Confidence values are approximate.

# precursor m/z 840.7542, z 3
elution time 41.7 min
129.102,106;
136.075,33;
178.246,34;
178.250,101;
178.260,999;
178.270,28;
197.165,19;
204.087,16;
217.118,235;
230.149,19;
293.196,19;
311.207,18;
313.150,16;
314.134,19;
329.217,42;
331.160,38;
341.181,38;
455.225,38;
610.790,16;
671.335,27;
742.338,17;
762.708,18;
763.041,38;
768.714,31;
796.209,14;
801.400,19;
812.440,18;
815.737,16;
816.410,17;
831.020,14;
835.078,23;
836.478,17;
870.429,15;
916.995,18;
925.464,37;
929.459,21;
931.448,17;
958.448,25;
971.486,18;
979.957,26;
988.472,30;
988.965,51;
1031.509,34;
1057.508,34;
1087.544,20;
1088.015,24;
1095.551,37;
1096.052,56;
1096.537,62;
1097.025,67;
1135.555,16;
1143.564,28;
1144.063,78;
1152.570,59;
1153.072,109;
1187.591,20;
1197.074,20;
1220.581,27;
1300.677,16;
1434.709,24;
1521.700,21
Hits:
1. KSLPSEASEQYLTKASEPDKNPT | 0.99
Mods: none; Calculated mass: 2519.2391 Da; Mass error: +0.7 ppm; Share of listed intensity explained: 38%; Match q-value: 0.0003
Fragment ions:
217.118 → y2
331.160 → y3
671.335 → y6
958.448 → y9
1187.591 → y11
1300.677 → y12
1153.072 → y21++
329.217 → b3
929.459 → b9
1057.508 → b10
1220.581 → b11
610.790 → b11++
1434.709 → b13
925.464 → b17++
1031.509 → b19++
1095.551 → b20++
1152.570 → b21++
313.150 → y3-H2O
314.134 → y3-NH3
931.448 → y17-NH3++
1088.015 → y20-NH3++
311.207 → b3-H2O
1143.564 → b21-H2O++
1144.063 → b21-NH3++
835.078 → prec-NH3+++
341.181 → int PDK
455.225 → int PDKN
136.075 → immonium Y
1096.052 → b20++ 13C

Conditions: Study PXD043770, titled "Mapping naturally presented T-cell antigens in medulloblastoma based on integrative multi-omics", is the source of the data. This one is from Homo sapiens. Recorded for this sample: material: brain tumor tissue; clinical group: medulloblastoma; extract: HLA class II immunoprecipitation (Tü39 and L243). The peptides were analyzed without enzymatic digestion. Run on Orbitrap Fusion Lumos, fragmented with HCD.